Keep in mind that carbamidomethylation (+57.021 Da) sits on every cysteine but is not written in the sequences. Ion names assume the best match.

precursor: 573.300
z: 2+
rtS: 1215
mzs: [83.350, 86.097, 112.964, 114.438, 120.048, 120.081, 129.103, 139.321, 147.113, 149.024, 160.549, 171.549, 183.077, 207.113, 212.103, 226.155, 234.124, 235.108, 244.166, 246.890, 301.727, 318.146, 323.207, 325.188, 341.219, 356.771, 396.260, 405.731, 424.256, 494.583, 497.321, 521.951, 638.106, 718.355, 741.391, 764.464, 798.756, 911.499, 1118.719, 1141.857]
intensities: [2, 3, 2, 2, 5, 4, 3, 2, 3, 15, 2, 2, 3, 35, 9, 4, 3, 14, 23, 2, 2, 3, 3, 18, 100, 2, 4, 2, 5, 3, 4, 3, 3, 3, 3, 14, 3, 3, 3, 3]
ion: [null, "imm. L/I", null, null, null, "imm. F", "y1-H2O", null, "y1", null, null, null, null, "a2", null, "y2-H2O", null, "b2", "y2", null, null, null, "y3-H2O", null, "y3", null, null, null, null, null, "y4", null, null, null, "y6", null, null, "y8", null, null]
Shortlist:
#1 SFLGEN[+0.9840]RPPK (confidence 99%)
Modifications: deamidation on N6
Chemical formula: C51H80N14O16
Calculated mass: 1144.5877 Da
Share of listed intensity explained: 63%
Bond coverage: 6 of 9
Measured neutral mass: 1144.585 Da
Residues the ladder does not order: S1-F2, L3-G4, E5-N6

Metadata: Recorded for this sample: method: t-SIM with MS/MS, normalised collision energy 29, Q Exactive. Fragmentation method: HCD. Material: synthetic peptides.